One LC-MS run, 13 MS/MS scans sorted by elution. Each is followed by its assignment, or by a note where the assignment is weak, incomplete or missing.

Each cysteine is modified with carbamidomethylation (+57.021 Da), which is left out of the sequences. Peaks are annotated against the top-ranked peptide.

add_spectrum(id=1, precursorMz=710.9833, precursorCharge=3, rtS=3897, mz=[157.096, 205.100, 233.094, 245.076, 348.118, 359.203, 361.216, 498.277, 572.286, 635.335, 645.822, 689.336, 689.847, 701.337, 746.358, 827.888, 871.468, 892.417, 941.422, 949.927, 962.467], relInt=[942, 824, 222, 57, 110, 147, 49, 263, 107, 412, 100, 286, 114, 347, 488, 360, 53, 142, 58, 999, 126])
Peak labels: y3 = 361.216; y4 = 498.277; y5 = 635.335; y7 = 871.468; y10(2+) = 572.286; y11(2+) = 645.822; y12(2+) = 689.336; y13(2+) = 746.358; y14(2+) = 827.888; y15(2+) = 892.417; y16(2+) = 949.927; b2 = 233.094; b3 = 348.118; y16-17(2+) = 941.422; a2 = 205.100; int. DE = 245.076
Possible peptides:
1) TMDEYNSFSGQHVHHVSR | 99%

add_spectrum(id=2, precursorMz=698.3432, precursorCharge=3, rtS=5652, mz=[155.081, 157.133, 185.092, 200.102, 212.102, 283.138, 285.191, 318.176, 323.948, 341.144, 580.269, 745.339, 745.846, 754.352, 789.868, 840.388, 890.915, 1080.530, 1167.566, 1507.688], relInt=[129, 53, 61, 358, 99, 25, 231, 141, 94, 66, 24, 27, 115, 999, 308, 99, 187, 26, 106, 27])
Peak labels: y3 = 318.176; y5 = 580.269; y10 = 1080.530; y11 = 1167.566; y14 = 1507.688; y14(2+) = 754.352; y15(2+) = 789.868; y16(2+) = 840.388; y17(2+) = 890.915; b3 = 200.102; y14-18(2+) = 745.339; y14-17(2+) = 745.846; int. PN = 212.102; int. APN = 283.138; int. PNE = 341.144
Possible peptides:
1) AGAITTAPNESSGDLKFDGNK | 90%

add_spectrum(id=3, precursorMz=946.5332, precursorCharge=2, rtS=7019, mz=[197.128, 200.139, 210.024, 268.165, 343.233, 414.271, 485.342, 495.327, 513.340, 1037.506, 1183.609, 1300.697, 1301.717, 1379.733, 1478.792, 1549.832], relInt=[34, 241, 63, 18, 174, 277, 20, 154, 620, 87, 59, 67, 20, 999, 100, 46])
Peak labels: y3 = 343.233; y10 = 1183.609; y12 = 1379.733; b4 = 414.271; b5 = 513.340; b13 = 1478.792; b14 = 1549.832; b2-18 = 197.128; b3-18 = 268.165; b5-18 = 495.327; a5 = 485.342; int. AK = 200.139
Possible peptides:
1) LTAKVPVHFINEEAPVK | 90%

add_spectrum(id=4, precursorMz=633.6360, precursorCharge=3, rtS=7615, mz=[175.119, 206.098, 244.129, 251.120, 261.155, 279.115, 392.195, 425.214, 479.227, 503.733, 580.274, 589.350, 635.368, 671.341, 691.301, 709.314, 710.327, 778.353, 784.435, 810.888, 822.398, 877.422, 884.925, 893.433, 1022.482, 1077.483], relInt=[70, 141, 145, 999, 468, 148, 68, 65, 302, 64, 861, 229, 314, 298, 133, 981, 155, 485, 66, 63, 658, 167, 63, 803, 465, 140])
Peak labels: y2 = 261.155; y3 = 392.195; y4 = 479.227; y5 = 580.274; y6 = 709.314; y7 = 822.398; y8 = 893.433; y9 = 1022.482; y15(2+) = 810.888; b2 = 279.115; b7 = 778.353; b8 = 877.422; b9(2+) = 503.733; y2-17 = 244.129; y6-18 = 691.301; a2 = 251.120
Possible peptides:
1) MFGKGEQVEALETSMNK | 99%

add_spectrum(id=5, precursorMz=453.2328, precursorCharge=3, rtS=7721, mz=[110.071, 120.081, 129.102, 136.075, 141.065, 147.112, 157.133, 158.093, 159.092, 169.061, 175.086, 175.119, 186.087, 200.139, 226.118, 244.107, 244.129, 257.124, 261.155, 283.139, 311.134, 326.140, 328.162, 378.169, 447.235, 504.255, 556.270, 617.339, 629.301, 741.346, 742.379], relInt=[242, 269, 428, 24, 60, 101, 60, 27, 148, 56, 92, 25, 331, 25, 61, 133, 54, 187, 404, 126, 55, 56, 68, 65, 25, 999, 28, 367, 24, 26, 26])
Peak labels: y1 = 147.112; y2 = 261.155; y3 = 447.235; y4 = 504.255; y5 = 617.339; b2 = 186.087; b3 = 257.124; b4 = 328.162; b6 = 556.270; b8 = 741.346; y1-18 = 129.102; y2-17 = 244.129; b2-17 = 169.061; b4-17 = 311.134; a2 = 158.093; int. GW = 244.107; Imm-W = 159.092
Possible peptides:
1) ANAALDNAIGWNK | 99%

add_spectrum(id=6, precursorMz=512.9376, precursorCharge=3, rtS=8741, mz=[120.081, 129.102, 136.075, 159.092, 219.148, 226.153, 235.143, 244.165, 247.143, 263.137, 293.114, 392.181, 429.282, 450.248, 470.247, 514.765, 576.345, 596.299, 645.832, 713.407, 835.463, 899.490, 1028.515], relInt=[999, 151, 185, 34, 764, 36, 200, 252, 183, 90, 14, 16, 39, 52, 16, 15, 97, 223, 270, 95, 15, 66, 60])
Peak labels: y2 = 244.165; y4 = 429.282; y5 = 576.345; y6 = 713.407; y7 = 899.490; y7(2+) = 450.248; y8 = 1028.515; y8(2+) = 514.765; y9(2+) = 596.299; y10(2+) = 645.832; b2 = 247.143; y1-18 = 129.102; y2-18 = 226.153; a2 = 219.148; int. VY-28 = 235.143; int. VY = 263.137; int. YE = 293.114; int. VYE = 392.181; int. HFGK = 470.247; Imm-F = 120.081; Imm-Y = 136.075; Imm-W = 159.092
Possible peptides:
1) FVVYEWHFGKPK | 99%

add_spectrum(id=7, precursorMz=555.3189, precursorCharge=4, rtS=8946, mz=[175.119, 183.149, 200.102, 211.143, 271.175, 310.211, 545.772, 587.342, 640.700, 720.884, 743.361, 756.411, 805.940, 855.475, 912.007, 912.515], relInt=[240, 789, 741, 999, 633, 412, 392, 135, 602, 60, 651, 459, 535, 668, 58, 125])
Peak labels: y1 = 175.119; y7 = 743.361; y13(2+) = 720.884; y14(2+) = 756.411; y15(2+) = 805.940; y16(2+) = 855.475; y17(2+) = 912.007; y18(3+) = 640.700; b3 = 200.102; int. PL-28 = 183.149; int. PL = 211.143; int. VPL = 310.211; y17(2+) isotope = 912.515
Possible peptides:
1) AAGVPLVVAVNKIDKPGADLDR | 45%
2) AAGVPLVVAVNKIDKPGADIDR | 45%
The sequence fits with Ile and with Leu.

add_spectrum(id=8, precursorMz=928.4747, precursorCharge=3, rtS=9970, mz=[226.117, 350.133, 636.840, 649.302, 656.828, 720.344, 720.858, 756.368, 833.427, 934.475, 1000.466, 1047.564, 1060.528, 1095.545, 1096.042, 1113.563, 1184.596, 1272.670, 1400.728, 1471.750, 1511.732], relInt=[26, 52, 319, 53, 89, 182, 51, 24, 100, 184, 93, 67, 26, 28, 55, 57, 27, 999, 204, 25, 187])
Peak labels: y6 = 649.302; y7 = 720.344; y8 = 833.427; y9 = 934.475; y10 = 1047.564; y13 = 1272.670; y13(2+) = 636.840; y15 = 1400.728; y16 = 1471.750; b8 = 1000.466; b9 = 1113.563; b10 = 1184.596; b11(2+) = 656.828; b13(2+) = 720.858; b14 = 1511.732; b14(2+) = 756.368; b9-18 = 1095.545; int. GAP = 226.117
Possible peptides:
1) YHEKEAEIIAQAGAPGALTIATNMAGR | 90%

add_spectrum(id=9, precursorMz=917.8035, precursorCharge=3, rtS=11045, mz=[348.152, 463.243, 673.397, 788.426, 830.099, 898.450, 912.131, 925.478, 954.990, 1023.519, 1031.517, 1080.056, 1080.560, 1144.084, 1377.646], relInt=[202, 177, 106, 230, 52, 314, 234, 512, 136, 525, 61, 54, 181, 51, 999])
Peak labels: y6 = 673.397; y7 = 788.426; y8 = 925.478; y8(2+) = 463.243; y16(2+) = 898.450; y17(2+) = 954.990; y18(2+) = 1023.519; y19(2+) = 1080.056; y20(2+) = 1144.084; b3-18 = 348.152; precursor-17(3+) = 912.131
Possible peptides:
1) YTTVQLHIVAESENQLHDINSALR | 90%

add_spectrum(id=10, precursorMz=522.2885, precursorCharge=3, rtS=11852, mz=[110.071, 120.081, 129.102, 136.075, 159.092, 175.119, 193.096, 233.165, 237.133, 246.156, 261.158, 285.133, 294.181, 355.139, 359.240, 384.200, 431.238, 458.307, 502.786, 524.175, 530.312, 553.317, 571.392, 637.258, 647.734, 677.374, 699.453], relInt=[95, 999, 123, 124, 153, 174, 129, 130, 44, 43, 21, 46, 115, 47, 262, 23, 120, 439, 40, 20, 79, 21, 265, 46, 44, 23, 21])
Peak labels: y1 = 175.119; y2 = 246.156; y3 = 359.240; y4 = 458.307; y5 = 571.392; y6 = 699.453; b2 = 261.158; a2 = 233.165; Imm-F = 120.081
Possible peptides:
1) FLDQAGFSQLVLAR | 99%

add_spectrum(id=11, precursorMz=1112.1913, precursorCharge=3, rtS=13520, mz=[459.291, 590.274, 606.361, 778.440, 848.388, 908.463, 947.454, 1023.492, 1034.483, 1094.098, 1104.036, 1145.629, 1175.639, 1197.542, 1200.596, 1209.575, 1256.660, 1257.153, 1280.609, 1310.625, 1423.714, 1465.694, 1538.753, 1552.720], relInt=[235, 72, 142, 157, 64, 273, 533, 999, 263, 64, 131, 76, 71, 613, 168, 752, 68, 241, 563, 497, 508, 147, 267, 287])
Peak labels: y4 = 459.291; y5 = 606.361; y8 = 908.463; b7 = 848.388; b8 = 947.454; b9 = 1034.483; b10 = 1197.542; b11 = 1310.625; b12 = 1423.714; b13 = 1538.753; y27-17(2+) = 1552.720; b10-18(2+) = 590.274
Possible peptides:
1) RGEYDLNVSYLIDNQSSQAWSGNMFAQLK | 90%

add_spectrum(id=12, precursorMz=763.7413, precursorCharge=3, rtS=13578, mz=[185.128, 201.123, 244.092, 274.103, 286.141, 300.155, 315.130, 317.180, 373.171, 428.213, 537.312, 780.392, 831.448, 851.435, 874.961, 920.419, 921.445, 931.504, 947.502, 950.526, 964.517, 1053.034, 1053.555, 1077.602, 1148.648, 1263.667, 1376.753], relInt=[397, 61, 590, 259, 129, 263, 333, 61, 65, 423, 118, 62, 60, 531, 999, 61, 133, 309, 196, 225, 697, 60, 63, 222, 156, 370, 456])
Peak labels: y4 = 537.312; y6 = 780.392; y7 = 851.435; y8 = 964.517; y9 = 1077.602; y10 = 1148.648; y11 = 1263.667; y12 = 1376.753; y15(2+) = 831.448; y16(2+) = 874.961; y17(2+) = 931.504; y19(2+) = 1053.034; b2 = 185.128; b3 = 300.155; b4 = 428.213; y8-17 = 947.502; int. IS = 201.123; int. DQ = 244.092; int. SDA = 274.103; int. DAV = 286.141; int. ADQ = 315.130; int. SDAV = 373.171
Possible peptides:
1) IADQISDAVLDAIIAQDKYAR | 99%

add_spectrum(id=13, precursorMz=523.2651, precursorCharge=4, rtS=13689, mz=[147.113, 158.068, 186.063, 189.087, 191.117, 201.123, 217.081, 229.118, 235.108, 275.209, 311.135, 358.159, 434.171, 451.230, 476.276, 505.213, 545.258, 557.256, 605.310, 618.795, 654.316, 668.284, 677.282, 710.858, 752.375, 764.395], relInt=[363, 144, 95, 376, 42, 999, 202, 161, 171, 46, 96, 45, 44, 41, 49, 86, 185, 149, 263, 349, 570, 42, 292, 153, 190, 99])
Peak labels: y1 = 147.113; y2 = 275.209; y6 = 764.395; y7(2+) = 451.230; y9(2+) = 545.258; y10(2+) = 618.795; y11(2+) = 654.316; y12(2+) = 710.858; b2 = 229.118; b3 = 358.159; b5 = 557.256; a2 = 201.123; int. SE-28 = 189.087; int. SE = 217.081
Possible peptides:
1) DIEAQLLAFGMHWSSEKK | 99%

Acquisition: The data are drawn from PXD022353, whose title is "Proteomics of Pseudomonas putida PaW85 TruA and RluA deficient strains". Sample origin: Pseudomonas putida KT2440. The sample: strain: PaW85 (KT2440 isogenic); material: whole cells; genotype: rluA deletion; medium: M9 glucose + casamino acids; time: mid-log phase. enzyme=trypsin. The mass spectrometer was LTQ Orbitrap XL.